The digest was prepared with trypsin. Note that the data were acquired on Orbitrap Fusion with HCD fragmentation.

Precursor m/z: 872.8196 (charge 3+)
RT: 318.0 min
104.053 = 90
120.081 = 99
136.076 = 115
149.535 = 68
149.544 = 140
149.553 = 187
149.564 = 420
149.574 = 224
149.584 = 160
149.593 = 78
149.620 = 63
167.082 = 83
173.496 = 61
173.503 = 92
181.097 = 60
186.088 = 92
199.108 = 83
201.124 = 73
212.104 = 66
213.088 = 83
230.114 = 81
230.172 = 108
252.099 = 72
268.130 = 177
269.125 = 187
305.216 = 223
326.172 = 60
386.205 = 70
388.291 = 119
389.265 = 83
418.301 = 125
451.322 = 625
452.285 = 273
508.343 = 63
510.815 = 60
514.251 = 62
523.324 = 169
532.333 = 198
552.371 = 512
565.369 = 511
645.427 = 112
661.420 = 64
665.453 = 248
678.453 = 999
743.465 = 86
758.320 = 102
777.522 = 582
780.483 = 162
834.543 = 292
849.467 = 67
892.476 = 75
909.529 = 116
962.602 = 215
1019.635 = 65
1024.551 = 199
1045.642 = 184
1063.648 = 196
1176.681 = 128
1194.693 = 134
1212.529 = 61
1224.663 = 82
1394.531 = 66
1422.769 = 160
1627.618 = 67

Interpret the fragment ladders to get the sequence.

Precursor m/z = 872.8196, charge = 3+, neutral mass = 2615.437 Da.

y series | from C-terminus | start H2O + H+ (19.018):
y1 451.322: +432.304 = K(+304.21)
y2 552.371: +101.049 = T
y3 665.453: +113.082 = L/I
y4 780.483: +115.030 = D
y5 909.529: +129.046 = E
y6 1024.551: +115.022 = D
y8 1224.663: +200.112 = tentatively L/I + S, or T + V, order unknown
y10 1422.769: +198.106 = tentatively P + T, order unknown
Gap from the last y ion to MH+: 1193.68 = an unassigned stretch

Reading from the N-terminal end, the b series starts at a proton (1.007):
b1 452.285: +451.278 = F with the terminal +304.21
b2 565.369: +113.084 = L/I
b3 678.453: +113.084 = L/I
b4 777.522: +99.069 = V
b5 834.543: +57.021 = G
b6 962.602: +128.059 = Q
b7 1063.648: +101.046 = T
b8 1194.693: +131.045 = M

Together the steps give (tmtpro)-FLLVGQTM[198.106][200.112]DEDLTK(tmtpro), with each open stretch written as its mass. L = Leu or Ile.

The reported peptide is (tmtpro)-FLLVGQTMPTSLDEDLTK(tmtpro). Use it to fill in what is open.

PT weighs 198.100, for the gap of 198.106.
SL weighs 200.116, for the gap of 200.112.
The whole peptide comes to 2615.438 Da, against 2615.437 measured.

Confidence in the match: confident, 99%
Explained peaks:
  104.053 imm(M)
  120.081 imm(F)
  181.097 int. PT-H2O
  186.088 int. GQ
  199.108 int. PT
  201.124 int. SL
  212.104 int. QT-H2O
  230.114 int. QT
  305.216 cleaved tag
  386.205 int. VGQT
  451.322 y1
  452.285 b1
  514.251 int. PTSLD
  552.371 y2
  565.369 b2
  665.453 y3
  678.453 b3
  777.522 b4
  780.483 y4
  834.543 b5
  909.529 y5
  962.602 b6
  1024.551 y6
  1045.642 b7-H2O
  1063.648 b7
  1176.681 b8-H2O
  1194.693 b8
  1224.663 y8
  1422.769 y10